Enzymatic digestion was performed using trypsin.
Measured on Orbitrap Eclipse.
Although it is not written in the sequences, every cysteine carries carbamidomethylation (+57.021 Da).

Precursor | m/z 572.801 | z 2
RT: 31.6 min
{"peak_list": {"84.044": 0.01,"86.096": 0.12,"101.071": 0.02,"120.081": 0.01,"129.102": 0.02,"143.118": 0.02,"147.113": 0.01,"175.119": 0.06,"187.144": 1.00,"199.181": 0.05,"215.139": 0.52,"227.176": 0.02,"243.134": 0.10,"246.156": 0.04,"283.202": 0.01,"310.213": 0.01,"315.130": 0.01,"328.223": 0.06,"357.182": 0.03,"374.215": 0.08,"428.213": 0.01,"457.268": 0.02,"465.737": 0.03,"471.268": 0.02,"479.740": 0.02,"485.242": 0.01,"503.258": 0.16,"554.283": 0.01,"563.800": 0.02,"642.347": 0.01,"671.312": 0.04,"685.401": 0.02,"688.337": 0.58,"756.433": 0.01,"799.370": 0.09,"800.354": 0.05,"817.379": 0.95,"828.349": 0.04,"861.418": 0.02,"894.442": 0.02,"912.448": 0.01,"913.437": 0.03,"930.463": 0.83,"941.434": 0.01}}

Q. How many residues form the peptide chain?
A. Its length is 10 residues.

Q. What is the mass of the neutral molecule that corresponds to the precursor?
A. That works out to 1143.587 Da: (m/z − 1.00728) × 2.

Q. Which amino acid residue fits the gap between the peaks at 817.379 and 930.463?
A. The spacing comes out at 113.084. That corresponds to leucine or isoleucine (L/I), residue mass 113.084.

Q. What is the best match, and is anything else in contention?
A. TLIENAEQAR [99%]

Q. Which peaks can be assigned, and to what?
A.
y1: 175.119
y2: 246.156
y3: 374.215
y4: 503.258
y6: 688.337
y7: 817.379
y8: 930.463
y8^2: 465.737
b2: 215.139
b3: 328.223
b4: 457.268
b6: 642.347
y4-H2O: 485.242
y6-NH3: 671.312
y7-H2O: 799.370
y7-NH3: 800.354
y8-H2O: 912.448
y8-NH3: 913.437
b3-H2O: 310.213
b5-NH3: 554.283
a2: 187.144
p-H2O^2: 563.800
int. LI-CO: 199.181
int. LI: 227.176
int. IE: 243.134
int. ENA: 315.130
int. IENA: 428.213
immonium E-H2O: 84.044
immonium L/I: 86.096
immonium Q: 101.071

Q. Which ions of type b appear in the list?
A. b2, b3, b4 and b6.

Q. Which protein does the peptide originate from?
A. 5'-3' exonuclease domain-containing protein (KIW84_073122, A0A9D4ZYI5, Pisum sativum), residues 364 to 373.